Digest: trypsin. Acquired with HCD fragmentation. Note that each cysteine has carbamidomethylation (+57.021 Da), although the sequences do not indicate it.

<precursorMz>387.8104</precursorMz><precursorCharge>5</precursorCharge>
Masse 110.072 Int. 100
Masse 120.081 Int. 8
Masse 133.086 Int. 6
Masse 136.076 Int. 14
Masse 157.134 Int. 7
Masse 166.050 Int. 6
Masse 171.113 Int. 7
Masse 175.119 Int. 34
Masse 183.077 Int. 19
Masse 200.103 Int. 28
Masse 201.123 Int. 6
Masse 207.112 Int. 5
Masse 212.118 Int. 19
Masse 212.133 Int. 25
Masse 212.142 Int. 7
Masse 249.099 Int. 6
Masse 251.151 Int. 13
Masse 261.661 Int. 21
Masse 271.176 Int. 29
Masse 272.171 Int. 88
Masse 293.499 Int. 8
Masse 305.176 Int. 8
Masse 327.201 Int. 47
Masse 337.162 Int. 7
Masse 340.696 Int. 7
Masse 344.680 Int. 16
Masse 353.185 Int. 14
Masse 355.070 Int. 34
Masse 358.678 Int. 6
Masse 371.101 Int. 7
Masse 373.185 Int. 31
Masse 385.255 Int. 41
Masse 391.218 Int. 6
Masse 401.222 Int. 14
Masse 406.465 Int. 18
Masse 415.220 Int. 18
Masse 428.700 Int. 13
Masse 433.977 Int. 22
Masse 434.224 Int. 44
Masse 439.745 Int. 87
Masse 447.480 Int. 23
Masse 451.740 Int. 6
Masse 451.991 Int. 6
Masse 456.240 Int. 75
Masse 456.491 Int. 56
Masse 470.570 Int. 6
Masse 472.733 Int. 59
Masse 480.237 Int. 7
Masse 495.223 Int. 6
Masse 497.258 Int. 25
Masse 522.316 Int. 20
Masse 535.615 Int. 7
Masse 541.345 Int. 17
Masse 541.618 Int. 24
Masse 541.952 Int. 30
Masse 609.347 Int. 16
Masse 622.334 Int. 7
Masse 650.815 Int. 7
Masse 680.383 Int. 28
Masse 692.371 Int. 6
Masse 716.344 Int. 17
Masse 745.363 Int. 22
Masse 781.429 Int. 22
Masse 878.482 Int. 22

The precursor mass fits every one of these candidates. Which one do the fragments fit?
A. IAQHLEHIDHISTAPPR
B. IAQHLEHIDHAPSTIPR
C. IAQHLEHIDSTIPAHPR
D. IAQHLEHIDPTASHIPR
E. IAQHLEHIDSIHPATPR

Candidate D. Ion types: b and y; matched: 11 for A, 12 for B, 11 for C, 20 for D and 11 for E.

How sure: 99%
What each peak is: 175.119 y1 | 272.171 y2 | 385.255 y3 | 522.316 y4 | 261.661 y4(2+) | 609.347 y5 | 305.176 y5(2+) | 680.383 y6 | 340.696 y6(2+) | 781.429 y7 | 391.218 y7(2+) | 878.482 y8 | 439.745 y8(2+) | 293.499 y8(3+) | 497.258 y9(2+) | 622.334 y11(2+) | 541.618 y14(3+) | 692.371 b6 | 415.220 b7(2+) | 353.185 b9(3+) | 157.134 a2 | 200.103 int. AQ | 251.151 int. HL | 337.162 int. AQH | 495.223 int. EHID | 110.072 immonium H | 541.952 y14(3+) isotope